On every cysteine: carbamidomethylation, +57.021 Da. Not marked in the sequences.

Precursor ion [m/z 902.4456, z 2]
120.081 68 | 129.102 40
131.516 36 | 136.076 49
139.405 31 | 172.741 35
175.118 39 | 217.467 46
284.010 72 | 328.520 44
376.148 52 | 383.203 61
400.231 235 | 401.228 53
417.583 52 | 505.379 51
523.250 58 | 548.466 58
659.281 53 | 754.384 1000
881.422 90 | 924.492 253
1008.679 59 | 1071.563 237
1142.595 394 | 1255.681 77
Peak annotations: 175.118 -> y1 | 400.231 -> y3 | 754.384 -> y6 | 924.492 -> y8 | 1071.563 -> y9 | 1142.595 -> y10 | 1255.681 -> y11 | 383.203 -> y3-NH3 | 120.081 -> imm. F
Suggested sequence: DTASSSLAFGIPQEPQR (fairly confident)
Bonds covered: 7 of 16
Taxon: Homo sapiens
Precursor neutral mass: 1802.877 Da
Residues the ladder does not order: D1-S6, G10-I11, P12-E14, P15-Q16

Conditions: The sample was obtained from Homo sapiens. The sample was digested using trypsin. Peptide fragmentation: HCD.